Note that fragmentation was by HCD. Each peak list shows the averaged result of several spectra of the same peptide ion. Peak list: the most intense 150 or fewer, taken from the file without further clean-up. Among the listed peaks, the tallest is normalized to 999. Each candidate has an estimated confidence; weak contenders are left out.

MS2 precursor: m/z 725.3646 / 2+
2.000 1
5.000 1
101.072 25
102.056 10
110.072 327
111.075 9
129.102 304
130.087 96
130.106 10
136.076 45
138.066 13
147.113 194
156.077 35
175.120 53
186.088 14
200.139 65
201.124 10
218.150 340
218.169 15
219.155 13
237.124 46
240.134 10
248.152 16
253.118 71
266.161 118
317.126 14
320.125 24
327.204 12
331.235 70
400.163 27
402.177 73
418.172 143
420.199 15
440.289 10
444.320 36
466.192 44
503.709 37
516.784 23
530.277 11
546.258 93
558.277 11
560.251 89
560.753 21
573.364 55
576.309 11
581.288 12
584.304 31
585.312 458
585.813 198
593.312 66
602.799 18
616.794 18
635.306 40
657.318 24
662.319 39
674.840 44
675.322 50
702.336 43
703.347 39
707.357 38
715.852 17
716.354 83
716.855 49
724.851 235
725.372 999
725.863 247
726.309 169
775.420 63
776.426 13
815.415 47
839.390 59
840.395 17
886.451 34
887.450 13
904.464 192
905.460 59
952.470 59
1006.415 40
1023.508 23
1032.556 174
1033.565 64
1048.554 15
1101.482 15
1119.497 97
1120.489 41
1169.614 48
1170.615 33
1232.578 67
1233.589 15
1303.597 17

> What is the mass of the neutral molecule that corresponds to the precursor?
The neutral mass is 1448.715 Da, from (m/z − 1.00728) × 2.

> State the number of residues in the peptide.
It has 12 residues.

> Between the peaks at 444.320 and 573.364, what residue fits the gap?
The peaks are 129.044 apart, matching glutamate (E) with residue mass 129.043.

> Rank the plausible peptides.
1. TY[+15.9949]HKESDELIAK, 99%

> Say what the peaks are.
147.113 y1, 218.150 y2, 331.235 y3, 444.320 y4, 573.364 y5, 775.420 y7, 904.464 y8, 1032.556 y9, 516.784 y9²⁺, 1169.614 y10, 585.312 y10²⁺, 674.840 y11²⁺, 418.172 b3, 1006.415 b8, 503.709 b8²⁺, 1119.497 b9, 560.251 b9²⁺, 1232.578 b10, 616.794 b10²⁺, 129.102 y1-H2O, 130.087 y1-NH3, 200.139 y2-H2O, 201.124 y2-NH3, 886.451 y8-H2O, 576.309 y10-H2O²⁺, 400.163 b3-H2O, 1101.482 b9-H2O, 253.118 a2, 716.354 prec-H2O²⁺, 725.372 prec²⁺, 266.161 int(HK), 317.126 int(Y[+15.9949]H), 102.056 immonium E, 110.072 immonium H, 136.076 immonium Y, 111.075 immonium H isotope, 130.106 y1-H2O isotope, 219.155 y2 isotope, 560.753 b9²⁺ isotope, 585.813 y10²⁺ isotope, 716.855 prec-H2O²⁺ isotope, 725.863 prec²⁺ isotope, 776.426 y7 isotope, 887.450 y8-H2O isotope, 905.460 y8 isotope, 1033.565 y9 isotope, 1120.489 b9 isotope, 1170.615 y10 isotope, 1233.589 b10 isotope